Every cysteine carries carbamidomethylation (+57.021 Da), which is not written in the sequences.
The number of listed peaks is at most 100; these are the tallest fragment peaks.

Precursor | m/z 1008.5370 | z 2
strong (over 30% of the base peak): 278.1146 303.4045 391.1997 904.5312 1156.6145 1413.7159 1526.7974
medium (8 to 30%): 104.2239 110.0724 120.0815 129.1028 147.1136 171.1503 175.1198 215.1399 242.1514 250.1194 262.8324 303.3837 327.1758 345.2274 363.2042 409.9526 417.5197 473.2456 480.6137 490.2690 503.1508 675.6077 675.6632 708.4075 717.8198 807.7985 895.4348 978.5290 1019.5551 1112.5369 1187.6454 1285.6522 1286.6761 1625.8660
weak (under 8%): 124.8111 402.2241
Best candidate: NYLVLQEHDPVYTVGLR
Estimated probability: 99%
Mods: none
Formula: C92H142N24O27
Monoisotopic mass: 2015.0476 Da
Species: Drosophila melanogaster
Residues whose order the peaks leave open: N1-Y2, P10-V11, Y12-V14, G15-L16
Peak assignments: 175.1198: y1 | 345.2274: y3 | 708.4075: y6 | 904.5312: y8 | 1019.5551: y9 | 1156.6145: y10 | 1285.6522: y11 | 1413.7159: y12 | 1526.7974: y13 | 1625.8660: y14 | 278.1146: b2 | 391.1997: b3 | 490.2690: b4 | 1112.5369: b9 | 473.2456: b4-17 | 250.1194: a2 | 363.2042: a3 | 242.1514: internal LQ | 110.0724: imm H

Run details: The origin of the sample is Drosophila melanogaster. Enzymatic digestion was performed using trypsin. The technique used to fragment the peptides was HCD.